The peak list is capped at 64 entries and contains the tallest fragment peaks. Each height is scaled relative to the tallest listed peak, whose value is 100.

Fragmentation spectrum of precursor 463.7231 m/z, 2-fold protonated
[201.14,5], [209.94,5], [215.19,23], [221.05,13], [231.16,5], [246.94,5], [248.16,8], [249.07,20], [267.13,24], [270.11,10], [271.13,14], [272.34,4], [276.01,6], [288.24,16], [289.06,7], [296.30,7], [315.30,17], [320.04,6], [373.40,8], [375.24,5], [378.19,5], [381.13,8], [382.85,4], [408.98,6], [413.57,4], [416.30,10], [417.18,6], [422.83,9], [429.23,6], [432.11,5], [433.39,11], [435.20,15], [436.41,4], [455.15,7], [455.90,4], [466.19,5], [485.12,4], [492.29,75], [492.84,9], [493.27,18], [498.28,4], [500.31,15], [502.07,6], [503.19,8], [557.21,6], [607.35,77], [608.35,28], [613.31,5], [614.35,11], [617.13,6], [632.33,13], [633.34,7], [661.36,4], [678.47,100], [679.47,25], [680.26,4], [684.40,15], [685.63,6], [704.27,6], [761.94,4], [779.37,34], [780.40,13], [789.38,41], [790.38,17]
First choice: M(ox)TADGFIR, 0.99
Modified residues: oxidation on M1
Monoisotopic mass: 925.4328 Da
Mass error: -1.2 ppm
Measured neutral mass: 925.432 Da
Fragment assignments:
a2: 221.05
b2-H2O: 231.16
b2: 249.07
y2-NH3: 271.13
y2: 288.24
b4 or y3: 435.20
y4: 492.29
y5: 607.35
y5 isotope: 608.35
y6-NH3: 661.36
y6: 678.47
y6 isotope: 679.47
y7: 779.37
y7 isotope: 780.40

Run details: The biological source of the sample is Arabidopsis thaliana. Conditions of this sample: genotype: DCS6 overexpression (YFP tag); treatment: immunoprecipitation bait DCS6 (YFP tag). Protease: trypsin. Tandem mass spectra were obtained on Orbitrap Fusion by means of HCD fragmentation. Expect fragment mass errors of up to 0.5 m/z.